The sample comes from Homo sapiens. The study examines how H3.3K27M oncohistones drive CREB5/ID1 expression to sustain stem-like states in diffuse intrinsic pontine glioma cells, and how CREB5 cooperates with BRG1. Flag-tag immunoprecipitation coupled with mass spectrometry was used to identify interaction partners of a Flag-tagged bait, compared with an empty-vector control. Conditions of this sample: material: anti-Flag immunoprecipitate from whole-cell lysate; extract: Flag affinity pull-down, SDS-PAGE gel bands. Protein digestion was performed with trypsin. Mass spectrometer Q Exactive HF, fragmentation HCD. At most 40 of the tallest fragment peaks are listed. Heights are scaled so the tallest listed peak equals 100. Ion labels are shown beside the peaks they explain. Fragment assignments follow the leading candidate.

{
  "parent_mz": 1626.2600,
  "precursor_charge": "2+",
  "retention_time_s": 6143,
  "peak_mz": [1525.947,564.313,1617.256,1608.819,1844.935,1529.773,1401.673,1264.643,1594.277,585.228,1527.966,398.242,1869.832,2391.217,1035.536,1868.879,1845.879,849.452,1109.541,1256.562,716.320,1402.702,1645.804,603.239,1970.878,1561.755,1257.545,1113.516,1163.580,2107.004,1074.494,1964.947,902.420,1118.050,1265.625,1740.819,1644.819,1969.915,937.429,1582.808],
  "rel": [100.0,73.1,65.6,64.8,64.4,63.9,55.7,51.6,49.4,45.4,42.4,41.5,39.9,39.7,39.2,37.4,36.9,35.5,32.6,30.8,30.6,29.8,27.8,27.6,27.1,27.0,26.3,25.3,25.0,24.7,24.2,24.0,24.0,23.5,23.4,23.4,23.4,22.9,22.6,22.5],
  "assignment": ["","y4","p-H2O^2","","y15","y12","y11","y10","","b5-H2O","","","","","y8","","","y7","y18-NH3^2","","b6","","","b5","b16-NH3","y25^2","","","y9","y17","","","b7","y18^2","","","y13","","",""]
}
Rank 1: [Acetyl]-SWGTELWDQFDSLDKHTQWGIDFLER - 99%
Elemental formula: C149H207N37O46
Precursor error: +1.8 ppm
Intensity explained: 50%
Bond coverage: 15 of 25
Protein: Formin-binding protein 1-like (FNBP1L, Q5T0N5)
Measured neutral mass: 3250.505 Da
Stretches of unproven order: W2-E5, F10-D11, S12-L13, G20-D22, F23-R26